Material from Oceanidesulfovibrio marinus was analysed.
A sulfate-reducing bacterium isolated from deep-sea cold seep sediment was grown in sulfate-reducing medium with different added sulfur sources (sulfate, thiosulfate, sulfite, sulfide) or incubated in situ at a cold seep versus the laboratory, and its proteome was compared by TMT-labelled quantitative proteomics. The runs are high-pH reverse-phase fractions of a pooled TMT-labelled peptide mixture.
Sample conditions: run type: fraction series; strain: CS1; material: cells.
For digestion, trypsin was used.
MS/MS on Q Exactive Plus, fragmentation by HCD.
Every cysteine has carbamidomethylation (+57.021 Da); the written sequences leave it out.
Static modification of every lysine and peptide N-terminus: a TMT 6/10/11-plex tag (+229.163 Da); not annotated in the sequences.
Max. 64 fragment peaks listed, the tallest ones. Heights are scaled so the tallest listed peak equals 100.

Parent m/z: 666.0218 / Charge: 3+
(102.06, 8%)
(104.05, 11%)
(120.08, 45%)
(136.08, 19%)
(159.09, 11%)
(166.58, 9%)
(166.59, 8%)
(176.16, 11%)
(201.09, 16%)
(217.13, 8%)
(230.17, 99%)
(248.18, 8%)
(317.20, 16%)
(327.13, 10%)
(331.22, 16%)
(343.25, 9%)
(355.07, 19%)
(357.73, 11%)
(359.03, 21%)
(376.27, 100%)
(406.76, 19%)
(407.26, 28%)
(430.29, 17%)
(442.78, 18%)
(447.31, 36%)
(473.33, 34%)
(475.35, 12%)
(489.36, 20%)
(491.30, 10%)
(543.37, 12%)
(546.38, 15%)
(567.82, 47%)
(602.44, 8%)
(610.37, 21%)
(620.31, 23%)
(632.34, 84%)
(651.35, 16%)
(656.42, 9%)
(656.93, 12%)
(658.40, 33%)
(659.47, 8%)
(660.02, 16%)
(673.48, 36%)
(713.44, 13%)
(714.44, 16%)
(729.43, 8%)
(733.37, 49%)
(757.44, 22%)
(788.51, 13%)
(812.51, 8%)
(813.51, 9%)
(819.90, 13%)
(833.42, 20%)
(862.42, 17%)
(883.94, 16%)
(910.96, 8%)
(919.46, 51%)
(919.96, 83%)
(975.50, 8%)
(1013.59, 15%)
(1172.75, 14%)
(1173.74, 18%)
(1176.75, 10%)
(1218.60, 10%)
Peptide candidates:
1. TMGVDELIEFYAK plus a sodium ion in place of a proton (+21.982 Da), site not determined - 0.90
Protein's organism: Oceanidesulfovibrio marinus
Annotated peaks:
(102.06, 8%) [imm. E]
(104.05, 11%) [imm. M]
(120.08, 45%) [imm. F]
(136.08, 19%) [imm. Y]
(159.09, 11%) [n/a]
(166.58, 9%) [n/a]
(166.59, 8%) [n/a]
(176.16, 11%) [n/a]
(201.09, 16%) [n/a]
(217.13, 8%) [n/a]
(230.17, 99%) [intact tag]
(248.18, 8%) [n/a]
(317.20, 16%) [n/a]
(327.13, 10%) [n/a]
(331.22, 16%) [b1+]
(343.25, 9%) [n/a]
(355.07, 19%) [n/a]
(357.73, 11%) [n/a]
(359.03, 21%) [n/a]
(376.27, 100%) [y1+]
(406.76, 19%) [n/a]
(407.26, 28%) [n/a]
(430.29, 17%) [y2-NH3+]
(442.78, 18%) [n/a]
(447.31, 36%) [y2+]
(473.33, 34%) [n/a]
(475.35, 12%) [n/a]
(489.36, 20%) [n/a]
(491.30, 10%) [n/a]
(543.37, 12%) [n/a]
(546.38, 15%) [n/a]
(567.82, 47%) [y7++]
(602.44, 8%) [n/a]
(610.37, 21%) [y3+]
(620.31, 23%) [n/a]
(632.34, 84%) [y8++]
(651.35, 16%) [n/a]
(656.42, 9%) [n/a]
(656.93, 12%) [n/a]
(658.40, 33%) [n/a]
(659.47, 8%) [n/a]
(660.02, 16%) [prec-H2O+++]
(673.48, 36%) [n/a]
(713.44, 13%) [n/a]
(714.44, 16%) [n/a]
(729.43, 8%) [n/a]
(733.37, 49%) [b5+]
(757.44, 22%) [y4+]
(788.51, 13%) [n/a]
(812.51, 8%) [n/a]
(813.51, 9%) [n/a]
(819.90, 13%) [n/a]
(833.42, 20%) [y12++]
(862.42, 17%) [b6+]
(883.94, 16%) [n/a]
(910.96, 8%) [n/a]
(919.46, 51%) [n/a]
(919.96, 83%) [n/a]
(975.50, 8%) [b7+]
(1013.59, 15%) [n/a]
(1172.75, 14%) [n/a]
(1173.74, 18%) [n/a]
(1176.75, 10%) [n/a]
(1218.60, 10%) [n/a]